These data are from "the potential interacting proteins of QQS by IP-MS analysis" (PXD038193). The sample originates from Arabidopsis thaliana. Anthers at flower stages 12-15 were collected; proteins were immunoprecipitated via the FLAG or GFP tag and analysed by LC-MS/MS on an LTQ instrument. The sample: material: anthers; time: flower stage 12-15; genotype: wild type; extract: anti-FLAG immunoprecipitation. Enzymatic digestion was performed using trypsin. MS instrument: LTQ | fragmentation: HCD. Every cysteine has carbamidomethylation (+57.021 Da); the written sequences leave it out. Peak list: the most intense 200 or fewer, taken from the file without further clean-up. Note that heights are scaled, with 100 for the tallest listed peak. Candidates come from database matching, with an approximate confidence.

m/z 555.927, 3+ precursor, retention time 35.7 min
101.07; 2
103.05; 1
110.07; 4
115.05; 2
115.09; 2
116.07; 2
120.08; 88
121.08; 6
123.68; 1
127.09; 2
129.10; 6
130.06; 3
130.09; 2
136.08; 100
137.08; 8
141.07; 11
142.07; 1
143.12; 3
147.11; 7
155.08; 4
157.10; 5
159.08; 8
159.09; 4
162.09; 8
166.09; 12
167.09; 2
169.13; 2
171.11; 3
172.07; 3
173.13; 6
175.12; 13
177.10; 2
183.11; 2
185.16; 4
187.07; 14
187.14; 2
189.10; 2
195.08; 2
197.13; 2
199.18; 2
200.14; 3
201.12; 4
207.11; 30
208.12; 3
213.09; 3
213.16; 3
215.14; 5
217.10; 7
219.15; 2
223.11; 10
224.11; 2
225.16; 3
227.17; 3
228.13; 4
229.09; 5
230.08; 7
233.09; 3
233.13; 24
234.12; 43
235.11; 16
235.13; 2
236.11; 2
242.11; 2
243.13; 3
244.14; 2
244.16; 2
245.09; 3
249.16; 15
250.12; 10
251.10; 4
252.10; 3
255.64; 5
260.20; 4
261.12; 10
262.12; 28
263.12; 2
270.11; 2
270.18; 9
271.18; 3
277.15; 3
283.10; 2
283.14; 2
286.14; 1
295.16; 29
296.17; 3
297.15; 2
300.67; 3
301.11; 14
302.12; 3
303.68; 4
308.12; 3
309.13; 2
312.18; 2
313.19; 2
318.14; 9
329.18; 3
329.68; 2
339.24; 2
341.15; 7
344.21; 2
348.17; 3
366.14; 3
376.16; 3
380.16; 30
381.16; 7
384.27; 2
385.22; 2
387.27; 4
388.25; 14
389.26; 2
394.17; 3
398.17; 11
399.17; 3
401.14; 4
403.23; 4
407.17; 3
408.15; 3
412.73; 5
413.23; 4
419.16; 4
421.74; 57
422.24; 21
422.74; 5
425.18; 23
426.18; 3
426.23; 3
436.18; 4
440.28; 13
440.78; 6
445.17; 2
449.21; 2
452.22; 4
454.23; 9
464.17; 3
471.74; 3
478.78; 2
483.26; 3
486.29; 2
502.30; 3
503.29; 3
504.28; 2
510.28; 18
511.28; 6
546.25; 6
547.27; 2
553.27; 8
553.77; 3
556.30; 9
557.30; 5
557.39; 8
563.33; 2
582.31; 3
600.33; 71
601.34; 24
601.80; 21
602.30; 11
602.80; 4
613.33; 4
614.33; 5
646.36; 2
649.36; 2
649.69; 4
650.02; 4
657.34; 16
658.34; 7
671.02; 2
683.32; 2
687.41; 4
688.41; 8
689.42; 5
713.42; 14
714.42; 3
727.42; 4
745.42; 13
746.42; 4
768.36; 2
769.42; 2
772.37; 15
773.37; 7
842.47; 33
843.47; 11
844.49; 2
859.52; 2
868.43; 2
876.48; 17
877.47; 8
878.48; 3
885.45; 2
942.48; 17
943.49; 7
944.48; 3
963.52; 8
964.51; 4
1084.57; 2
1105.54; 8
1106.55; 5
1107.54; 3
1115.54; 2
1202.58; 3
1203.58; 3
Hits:
1. ADNYPYGIDFPTHR (prob. 0.99)
Bond coverage: 12 of 13
Identified fragments:
  136.08 imm. Y
  120.08 imm. F
  601.80 y10(2+)
  510.28 y4
  942.48 y8
  657.34 y5
  772.37 y6
  301.11 b3
  187.07 b2
  175.12 y1
  602.30 y10(2+) isotope
  318.14 internal PYG
  1105.54 y9
  553.27 y9(2+)
  137.08 imm. Y isotope
  159.08 a2
  773.37 y6 isotope
  658.34 y5 isotope
  546.25 internal PYGID
  121.08 imm. F isotope
  511.28 y4 isotope
  255.64 y4(2+)
  1106.55 y9 isotope
  602.80 y10(2+) 2nd isotope
  110.07 imm. H
  413.23 y3
  436.18 a4
  553.77 y9(2+) isotope
  329.18 y5(2+)
  471.74 y8(2+)
  464.17 b4
  302.12 b3 isotope
  683.32 y11(2+)
  329.68 y5(2+) isotope
  885.45 y7
  868.43 y7-NH3
  283.10 b3-H2O
  312.18 y2